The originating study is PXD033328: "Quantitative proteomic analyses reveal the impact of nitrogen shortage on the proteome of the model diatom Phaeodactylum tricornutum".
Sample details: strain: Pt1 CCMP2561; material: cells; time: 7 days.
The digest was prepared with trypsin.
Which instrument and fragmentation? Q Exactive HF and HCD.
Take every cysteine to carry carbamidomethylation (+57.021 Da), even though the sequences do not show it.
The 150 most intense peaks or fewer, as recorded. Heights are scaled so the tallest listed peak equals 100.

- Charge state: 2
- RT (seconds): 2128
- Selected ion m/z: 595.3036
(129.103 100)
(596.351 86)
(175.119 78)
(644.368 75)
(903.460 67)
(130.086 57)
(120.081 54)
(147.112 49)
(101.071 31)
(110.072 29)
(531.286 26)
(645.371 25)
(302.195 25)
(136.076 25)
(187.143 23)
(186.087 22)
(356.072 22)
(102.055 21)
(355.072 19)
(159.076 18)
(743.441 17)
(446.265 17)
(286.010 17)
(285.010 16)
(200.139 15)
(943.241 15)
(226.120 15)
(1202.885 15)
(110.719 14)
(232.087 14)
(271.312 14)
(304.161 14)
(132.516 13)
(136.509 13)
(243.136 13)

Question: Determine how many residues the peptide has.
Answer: 10 amino acid residues.

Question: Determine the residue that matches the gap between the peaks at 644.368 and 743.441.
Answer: Difference 99.073, in line with valine (V) (residue mass 99.068).

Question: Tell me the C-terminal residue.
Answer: R (arginine).

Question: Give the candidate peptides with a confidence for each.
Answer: TGQCVLENIR
Estimated confidence: 0.99
Other possibilities: none close

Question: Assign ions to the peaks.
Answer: immonium Q = 101.071, immonium E = 102.055, b2 = 159.076, y1 = 175.119, y4 = 531.286, y5 = 644.368, y5 isotope = 645.371, y6 = 743.441, y7 = 903.460

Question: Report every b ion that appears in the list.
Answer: b2.

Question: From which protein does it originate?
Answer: CSD domain-containing protein (PHATRDRAFT_46078, B7FZZ4), residues 895 to 904.

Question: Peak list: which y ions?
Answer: y1, y4, y5, y6 and y7.